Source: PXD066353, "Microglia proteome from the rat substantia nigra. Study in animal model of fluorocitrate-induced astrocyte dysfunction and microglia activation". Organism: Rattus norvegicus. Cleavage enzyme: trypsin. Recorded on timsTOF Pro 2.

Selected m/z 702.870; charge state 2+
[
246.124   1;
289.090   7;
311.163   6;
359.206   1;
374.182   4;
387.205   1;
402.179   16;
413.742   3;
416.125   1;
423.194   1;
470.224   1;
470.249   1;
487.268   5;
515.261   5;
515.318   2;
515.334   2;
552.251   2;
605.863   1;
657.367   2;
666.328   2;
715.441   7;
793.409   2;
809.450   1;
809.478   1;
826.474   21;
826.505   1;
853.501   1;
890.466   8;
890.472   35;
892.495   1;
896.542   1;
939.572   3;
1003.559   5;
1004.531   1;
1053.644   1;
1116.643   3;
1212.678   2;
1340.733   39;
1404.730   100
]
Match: GAC[Carbamidomethyl]LLPKIETM[Oxidation]R
Reliability: near certain, 99%
PTMs: carbamidomethylation on C3 and oxidation on M11 | Chemical formula: C59H105N17O18S2 | Theoretical neutral mass: 1403.7265 Da | Matched intensity: 68% | Bonds covered: 6 of 11 | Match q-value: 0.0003 | Source protein: Albumin (ALB, P02769) | Protein's organism: Bos taurus | Observed mass: 1403.725 Da | Order not fixed by the main ion series: G1-C3, K7-I8, T10-R12
Peak identities:
| m/z | ion |
|---|---|
| 1404.730 | precursor |
| 890.472 | y7 |
| 826.474 | y7-CH4SO |
| 402.179 | b4 |
| 515.261 | b5 |
| 487.268 | a5 |
| 1003.559 | y8 |
| 374.182 | a4 |
| 1116.643 | y9 |
| 552.251 | y4 |
| 1212.678 | y10-CH4SO |
| 793.409 | y6 |
| 423.194 | y3 |
| 387.205 | internal C[Carbamidomethyl]LL |
| 853.501 | b8 |